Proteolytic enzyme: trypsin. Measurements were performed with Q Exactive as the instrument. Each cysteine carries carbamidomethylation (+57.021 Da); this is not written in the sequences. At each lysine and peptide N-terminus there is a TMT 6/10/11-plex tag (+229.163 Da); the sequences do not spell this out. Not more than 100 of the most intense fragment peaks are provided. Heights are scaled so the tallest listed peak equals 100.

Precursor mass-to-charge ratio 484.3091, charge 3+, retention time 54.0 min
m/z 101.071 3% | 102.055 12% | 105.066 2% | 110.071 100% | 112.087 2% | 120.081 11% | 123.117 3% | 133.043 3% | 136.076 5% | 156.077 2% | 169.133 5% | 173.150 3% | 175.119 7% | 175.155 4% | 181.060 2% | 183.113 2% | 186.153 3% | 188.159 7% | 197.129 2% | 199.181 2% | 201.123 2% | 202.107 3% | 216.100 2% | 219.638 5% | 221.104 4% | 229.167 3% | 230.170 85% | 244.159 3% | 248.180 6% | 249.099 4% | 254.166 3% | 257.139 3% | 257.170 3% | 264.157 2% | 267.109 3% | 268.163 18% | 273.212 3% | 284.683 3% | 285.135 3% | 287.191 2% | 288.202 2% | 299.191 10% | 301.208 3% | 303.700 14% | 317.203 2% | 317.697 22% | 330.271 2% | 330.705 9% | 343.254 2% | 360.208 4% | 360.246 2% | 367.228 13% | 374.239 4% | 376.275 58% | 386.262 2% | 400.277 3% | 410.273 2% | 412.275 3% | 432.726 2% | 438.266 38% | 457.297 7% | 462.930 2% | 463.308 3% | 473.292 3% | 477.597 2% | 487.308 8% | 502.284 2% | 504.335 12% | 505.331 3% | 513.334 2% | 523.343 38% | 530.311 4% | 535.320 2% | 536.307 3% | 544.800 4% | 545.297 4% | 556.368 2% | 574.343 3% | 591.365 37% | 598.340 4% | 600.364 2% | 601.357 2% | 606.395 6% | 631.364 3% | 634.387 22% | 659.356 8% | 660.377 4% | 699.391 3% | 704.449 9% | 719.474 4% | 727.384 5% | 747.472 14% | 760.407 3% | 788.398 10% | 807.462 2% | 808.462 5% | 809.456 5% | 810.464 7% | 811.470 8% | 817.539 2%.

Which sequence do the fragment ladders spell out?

Precursor neutral mass is 1449.905 Da (m/z 484.3091, charge state 3+).

y fragments, read from the C-terminus, starting with one water and one proton (19.018):
y1 376.275: +357.257 = K(+229.16)
y2 504.335: +128.060 = Q
y3 591.365: +87.030 = S
y4 704.449: +113.084 = L/I
y5 817.539: +113.090 = L/I
Final y -> MH+: 633.37 = an unassigned stretch

b ladder (N-terminus first), start = proton (1.007):
b1 367.228: +366.221 = H with the terminal +229.16
b2 438.266: +71.038 = A
b3 535.320: +97.054 = P
b4 634.387: +99.067 = V
b5 747.472: +113.085 = L/I

HAPVLISQK, calculated mass 1449.907 Da, is the peptide that was matched. The masses do not tell L from I, so that choice is not read from the ladders.

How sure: 0.99
Fragment ions:
110.071,imm. H
230.170,intact tag
376.275,y1
438.266,b2
591.365,y3
634.387,b4
317.697,b4²⁺
268.163,b3²⁺
747.472,b5
367.228,b1
504.335,y2
704.449,y4
487.308,y2-NH3
606.395,a4
169.133,internal PV-CO
219.638,b2²⁺
374.239,b5²⁺
719.474,a5
101.071,imm. Q
574.343,y3-NH3
244.159,y2-NH3²⁺
817.539,y5
535.320,b3
197.129,internal PV
410.273,a2
201.123,internal IS
216.100,internal SQ
183.113,internal IS-H2O